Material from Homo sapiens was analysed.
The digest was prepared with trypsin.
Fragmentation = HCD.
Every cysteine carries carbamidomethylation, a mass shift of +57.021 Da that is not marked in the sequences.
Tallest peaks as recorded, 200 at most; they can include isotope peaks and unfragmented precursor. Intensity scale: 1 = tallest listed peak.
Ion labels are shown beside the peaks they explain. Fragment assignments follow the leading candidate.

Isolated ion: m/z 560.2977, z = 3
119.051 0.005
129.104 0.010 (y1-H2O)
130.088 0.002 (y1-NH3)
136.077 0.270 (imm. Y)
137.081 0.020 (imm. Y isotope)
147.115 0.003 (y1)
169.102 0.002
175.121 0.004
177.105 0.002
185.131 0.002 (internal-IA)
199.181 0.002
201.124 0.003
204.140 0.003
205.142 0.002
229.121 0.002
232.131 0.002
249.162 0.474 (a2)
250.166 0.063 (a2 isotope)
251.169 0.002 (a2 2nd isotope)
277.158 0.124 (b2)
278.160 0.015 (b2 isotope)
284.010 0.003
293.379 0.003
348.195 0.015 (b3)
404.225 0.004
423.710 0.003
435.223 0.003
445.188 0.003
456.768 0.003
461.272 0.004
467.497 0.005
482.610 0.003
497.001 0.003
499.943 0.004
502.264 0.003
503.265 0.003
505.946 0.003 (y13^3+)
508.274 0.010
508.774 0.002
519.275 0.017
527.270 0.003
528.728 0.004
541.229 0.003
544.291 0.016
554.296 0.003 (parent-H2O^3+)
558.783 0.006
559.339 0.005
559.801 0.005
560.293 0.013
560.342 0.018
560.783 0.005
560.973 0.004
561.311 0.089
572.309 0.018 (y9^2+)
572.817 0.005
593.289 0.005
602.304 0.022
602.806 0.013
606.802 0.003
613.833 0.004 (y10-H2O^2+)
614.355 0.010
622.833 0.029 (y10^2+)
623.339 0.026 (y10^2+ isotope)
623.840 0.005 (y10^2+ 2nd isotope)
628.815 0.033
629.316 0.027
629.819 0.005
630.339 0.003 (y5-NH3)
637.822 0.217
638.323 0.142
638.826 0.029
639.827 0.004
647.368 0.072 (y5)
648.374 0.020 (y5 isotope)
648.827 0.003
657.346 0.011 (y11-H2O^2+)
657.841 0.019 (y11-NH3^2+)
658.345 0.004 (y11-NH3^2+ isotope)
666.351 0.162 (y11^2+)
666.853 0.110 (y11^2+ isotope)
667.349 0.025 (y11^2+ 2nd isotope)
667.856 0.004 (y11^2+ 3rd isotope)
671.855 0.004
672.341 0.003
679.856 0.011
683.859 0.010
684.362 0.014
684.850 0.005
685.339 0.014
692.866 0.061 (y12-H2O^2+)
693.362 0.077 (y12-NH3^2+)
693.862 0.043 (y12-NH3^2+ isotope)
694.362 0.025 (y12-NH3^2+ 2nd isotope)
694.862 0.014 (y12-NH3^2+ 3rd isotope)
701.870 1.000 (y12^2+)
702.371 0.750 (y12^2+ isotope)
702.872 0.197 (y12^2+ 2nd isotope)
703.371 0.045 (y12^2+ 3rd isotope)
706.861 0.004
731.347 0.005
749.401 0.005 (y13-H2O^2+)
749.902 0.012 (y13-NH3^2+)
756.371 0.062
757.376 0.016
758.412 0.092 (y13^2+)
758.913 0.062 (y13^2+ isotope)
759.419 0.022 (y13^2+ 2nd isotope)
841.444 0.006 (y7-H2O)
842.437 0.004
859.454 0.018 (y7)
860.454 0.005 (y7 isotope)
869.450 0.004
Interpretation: YIASTQRPDGTWRK
Probability: 0.99
Other candidates: none found
Modified residues: none | Chemical formula: C74H115N23O22 | Calculated mass: 1677.8587 Da | Precursor mass error: +7.5 ppm | Explained intensity: 81% | Measured neutral mass: 1677.871 Da | Order not fixed by the main ion series: Q6-R7, P8-D9, G10-R13